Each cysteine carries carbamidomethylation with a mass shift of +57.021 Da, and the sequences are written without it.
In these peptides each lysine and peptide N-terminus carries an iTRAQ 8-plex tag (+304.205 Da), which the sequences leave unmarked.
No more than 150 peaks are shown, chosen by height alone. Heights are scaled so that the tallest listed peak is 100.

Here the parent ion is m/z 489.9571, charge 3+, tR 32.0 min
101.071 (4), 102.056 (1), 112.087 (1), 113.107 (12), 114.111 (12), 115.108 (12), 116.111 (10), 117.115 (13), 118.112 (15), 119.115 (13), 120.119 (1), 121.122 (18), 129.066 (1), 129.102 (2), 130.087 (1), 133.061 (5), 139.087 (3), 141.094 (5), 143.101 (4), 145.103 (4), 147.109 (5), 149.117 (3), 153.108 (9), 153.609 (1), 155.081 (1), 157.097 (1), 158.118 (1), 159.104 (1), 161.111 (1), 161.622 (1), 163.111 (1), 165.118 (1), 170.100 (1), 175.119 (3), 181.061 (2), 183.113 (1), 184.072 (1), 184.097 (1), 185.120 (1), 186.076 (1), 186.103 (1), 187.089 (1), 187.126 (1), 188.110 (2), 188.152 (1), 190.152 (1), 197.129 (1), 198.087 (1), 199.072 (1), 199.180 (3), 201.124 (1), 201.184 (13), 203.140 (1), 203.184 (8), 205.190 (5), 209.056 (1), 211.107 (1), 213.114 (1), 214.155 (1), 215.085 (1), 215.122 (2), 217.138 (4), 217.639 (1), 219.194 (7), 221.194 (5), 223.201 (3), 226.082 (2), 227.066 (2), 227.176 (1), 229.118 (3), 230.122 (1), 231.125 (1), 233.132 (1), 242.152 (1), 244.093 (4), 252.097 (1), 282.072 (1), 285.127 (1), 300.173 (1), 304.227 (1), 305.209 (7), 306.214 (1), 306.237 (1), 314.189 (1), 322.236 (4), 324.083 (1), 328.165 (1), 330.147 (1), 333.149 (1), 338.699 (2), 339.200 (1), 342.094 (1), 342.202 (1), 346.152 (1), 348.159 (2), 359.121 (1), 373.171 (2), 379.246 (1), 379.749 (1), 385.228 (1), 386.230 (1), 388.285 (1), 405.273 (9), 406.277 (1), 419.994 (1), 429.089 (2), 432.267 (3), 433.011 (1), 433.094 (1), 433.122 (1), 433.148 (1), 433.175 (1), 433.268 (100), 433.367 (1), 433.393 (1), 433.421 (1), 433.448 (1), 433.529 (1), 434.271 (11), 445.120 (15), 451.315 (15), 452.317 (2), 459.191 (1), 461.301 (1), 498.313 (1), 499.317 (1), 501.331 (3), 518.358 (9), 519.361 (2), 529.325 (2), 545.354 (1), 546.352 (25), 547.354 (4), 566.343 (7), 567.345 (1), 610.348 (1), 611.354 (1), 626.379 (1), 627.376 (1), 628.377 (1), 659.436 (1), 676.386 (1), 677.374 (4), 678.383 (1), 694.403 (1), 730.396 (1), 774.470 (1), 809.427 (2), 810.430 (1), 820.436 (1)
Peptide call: QIIDQDK
Confidence: very high, 99%
Next best: none
PTMs: only the fixed ones
Formula: C50[13C]14H110N16[15N]2O20
Mass error: -4.0 ppm
Share of listed intensity explained: 62%
Bond coverage: 6 of 6
Order not shown by the fragments: none
Annotated peaks: y(1) 451.315 | y(2) 566.343 | y(3) 694.403 | y(4) 809.427 | b(1) 433.268 | b(2) 546.352 | b(3) 659.436 | b(4) 774.470 | y(3)-H2O 676.386 | y(3)-NH3 677.374 | y(3)-H2O^2 338.699 | b(2)-NH3 529.325 | a(1) 405.273 | a(2) 518.358 | II-CO internal 199.180 | ID-CO internal 201.124 | II internal 227.176 | ID internal 229.118 | DQ internal 244.093 | IID internal 342.202 | DQD internal 359.121 | immonium Q 101.071 | tag ion 305.209 | reporter ion 113.107 | reporter ion 114.111 | reporter ion 115.108 | reporter ion 116.111 | reporter ion 117.115 | reporter ion 118.112 | reporter ion 119.115 | reporter ion 120.119 | reporter ion 121.122 | ID internal iso1 230.122 | tag ion iso1 306.214 | y(3)-H2O^2 iso1 339.200 | a(1) iso1 406.277 | y(1) iso1 452.317 | a(2) iso1 519.361 | b(2) iso1 547.354 | y(2) iso1 567.345 | y(3)-NH3 iso1 678.383 | y(4) iso1 810.430

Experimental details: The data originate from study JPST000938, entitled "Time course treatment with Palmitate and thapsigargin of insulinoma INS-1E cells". The sample was taken from Rattus rattus. Sample conditions: material: INS-1E insulinoma cells; strain: INS-1E. Digest: trypsin. Peptides were fragmented with HCD and the spectra were recorded on LTQ Orbitrap Velos.